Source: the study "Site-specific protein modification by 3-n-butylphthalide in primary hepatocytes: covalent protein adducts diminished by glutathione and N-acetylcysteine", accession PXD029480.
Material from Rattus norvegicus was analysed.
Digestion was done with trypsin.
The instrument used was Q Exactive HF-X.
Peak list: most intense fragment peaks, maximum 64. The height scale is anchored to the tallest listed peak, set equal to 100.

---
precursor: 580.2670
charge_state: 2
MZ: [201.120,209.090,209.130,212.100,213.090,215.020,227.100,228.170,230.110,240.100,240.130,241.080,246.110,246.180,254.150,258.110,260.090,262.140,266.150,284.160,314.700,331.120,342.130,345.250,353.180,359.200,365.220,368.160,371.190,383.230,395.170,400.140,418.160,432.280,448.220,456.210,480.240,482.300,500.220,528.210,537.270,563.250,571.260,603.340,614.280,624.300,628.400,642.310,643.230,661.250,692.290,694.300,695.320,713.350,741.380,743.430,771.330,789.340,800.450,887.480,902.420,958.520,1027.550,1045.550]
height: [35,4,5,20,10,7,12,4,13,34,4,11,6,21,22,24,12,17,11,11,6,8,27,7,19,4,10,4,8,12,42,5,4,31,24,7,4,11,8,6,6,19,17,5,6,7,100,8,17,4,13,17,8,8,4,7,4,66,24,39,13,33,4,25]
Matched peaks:
mz,ion
230.11,a2
240.10,b2-H2O
241.08,b2-NH3
258.11,b2
262.14,y2
342.13,int. PED
353.18,b3-H2O
371.19,b3
395.17,y6^2
448.22,y3
528.21,int. PEDW
563.25,y4
571.26,parent-H2O^2
692.29,y5
694.30,b6-H2O
771.33,y6-H2O
789.34,y6
902.42,y7
Rank 1: QELPEDWDK - 0.99
Formula: C51H74N12O19
Error: +0.1 ppm
Cleavages seen: 6 of 8
From protein: Protein disulfide-isomerase (P4hb, P04785)
Residues: 360-368
Precursor neutral mass: 1158.519 Da
Specificity: one end was not made by the enzyme